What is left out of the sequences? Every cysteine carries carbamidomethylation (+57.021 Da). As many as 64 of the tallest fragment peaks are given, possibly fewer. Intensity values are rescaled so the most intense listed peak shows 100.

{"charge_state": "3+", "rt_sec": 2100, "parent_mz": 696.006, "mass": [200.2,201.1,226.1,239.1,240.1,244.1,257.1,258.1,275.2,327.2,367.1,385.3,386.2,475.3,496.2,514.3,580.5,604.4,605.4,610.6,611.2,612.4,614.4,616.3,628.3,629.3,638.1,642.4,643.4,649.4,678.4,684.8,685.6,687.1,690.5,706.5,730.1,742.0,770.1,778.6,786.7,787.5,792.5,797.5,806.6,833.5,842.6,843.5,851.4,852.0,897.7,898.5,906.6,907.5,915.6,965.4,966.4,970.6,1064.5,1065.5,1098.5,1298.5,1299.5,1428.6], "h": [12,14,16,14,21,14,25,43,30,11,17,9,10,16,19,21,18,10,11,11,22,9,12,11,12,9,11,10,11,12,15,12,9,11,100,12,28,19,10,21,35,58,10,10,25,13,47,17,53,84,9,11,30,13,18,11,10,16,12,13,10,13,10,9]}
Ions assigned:
* 239.1 = b2-H2O
* 257.1 = b2
* 258.1 = b4++ or y2-NH3
* 275.2 = y2
* 367.1 = b3-H2O
* 385.3 = b3
* 386.2 = y3-H2O
* 475.3 = y4
* 496.2 = b4-H2O
* 514.3 = b4
* 580.5 = y10++
* 604.4 = y5
* 628.3 = b5
* 638.1 = y11++
* 642.4 = b11++
* 706.5 = b12++
* 730.1 = y13++
* 742.0 = b13++
* 786.7 = y14++
* 797.5 = b14-H2O++
* 806.6 = b14++
* 851.4 = y15++
* 897.7 = b16-H2O++
* 906.6 = b16++
* 915.6 = y16++
* 970.6 = b17++
* 1065.5 = b9-H2O
Peptide candidates:
- [Formyl]-LDKENALDRAEQAEAEQK - 0.85
Elemental formula: C85H140N26O35
Intensity explained: 43%
Backbone bonds with an ion: 12 of 17
Observed mass: 2084.996 Da
Stretches of unproven order: L1-D2, A6-L7, R9-E11, A15-E16

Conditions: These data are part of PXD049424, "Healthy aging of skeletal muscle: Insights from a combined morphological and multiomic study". The sample under study is from Homo sapiens. Sample conditions: material: skeletal muscle biopsy; clinical group: healthy (no neuromuscular disorder); extract: whole tissue protein lysate, tryptic digest. Peptides were produced with trypsin as the protease. Mass spectrometer: Orbitrap Fusion Lumos. Fragmentation method: HCD. MS2 resolution: low (0.5 m/z tolerance).